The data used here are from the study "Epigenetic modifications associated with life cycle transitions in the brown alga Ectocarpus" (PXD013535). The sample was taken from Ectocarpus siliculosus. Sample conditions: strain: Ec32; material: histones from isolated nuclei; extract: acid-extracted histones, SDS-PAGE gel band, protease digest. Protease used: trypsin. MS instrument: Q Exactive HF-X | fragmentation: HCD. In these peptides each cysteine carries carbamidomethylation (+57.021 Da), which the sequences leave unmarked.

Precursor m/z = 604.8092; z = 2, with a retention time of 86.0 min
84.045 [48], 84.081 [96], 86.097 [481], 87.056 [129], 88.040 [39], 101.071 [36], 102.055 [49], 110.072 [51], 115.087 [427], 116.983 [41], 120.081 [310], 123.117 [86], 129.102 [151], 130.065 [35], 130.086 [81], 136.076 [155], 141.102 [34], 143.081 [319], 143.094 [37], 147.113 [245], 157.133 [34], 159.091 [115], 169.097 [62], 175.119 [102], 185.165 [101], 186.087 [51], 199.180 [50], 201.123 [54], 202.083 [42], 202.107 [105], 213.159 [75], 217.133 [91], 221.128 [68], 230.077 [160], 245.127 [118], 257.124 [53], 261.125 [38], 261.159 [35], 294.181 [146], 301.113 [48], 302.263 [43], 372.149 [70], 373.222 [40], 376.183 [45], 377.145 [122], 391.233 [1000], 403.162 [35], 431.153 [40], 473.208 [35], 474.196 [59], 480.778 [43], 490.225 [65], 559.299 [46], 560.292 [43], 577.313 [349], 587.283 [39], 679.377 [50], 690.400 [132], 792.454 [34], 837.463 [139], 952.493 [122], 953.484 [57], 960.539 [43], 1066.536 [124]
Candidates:
1. AANN[Deamidated]FLWPFK | 99%
PTMs: deamidation on N4; Calculated mass: 1207.6026 Da; Error: +1.0 ppm; Cleavages seen: 8 of 9; Protein: 60S ribosomal protein L7 (Esi_0103_0025, D8LCF0); Neutral mass: 1207.604 Da
Fragment matches: 147.11 = y1, 294.18 = y2, 391.23 = y3, 577.31 = y4, 690.40 = y5, 837.46 = y6, 952.49 = y7, 1066.54 = y8, 143.08 = b2, 257.12 = b3, 372.15 = b4, 129.10 = y1-H2O, 130.09 = y1-NH3, 373.22 = y3-H2O, 559.30 = y4-H2O, 560.29 = y4-NH3, 115.09 = a2, 186.09 = internal-AN, 202.08 = internal-NN[Deamidated]-CO, 217.13 = internal-PF-CO, 230.08 = internal-NN[Deamidated], 245.13 = internal-PF, 261.16 = internal-FL, 301.11 = internal-ANN[Deamidated], 376.18 = internal-N[Deamidated]FL, 377.15 = internal-NN[Deamidated]F, 84.08 = imm. K-NH3, 86.10 = imm. L/I, 87.06 = imm. N, 120.08 = imm. F, 159.09 = imm. W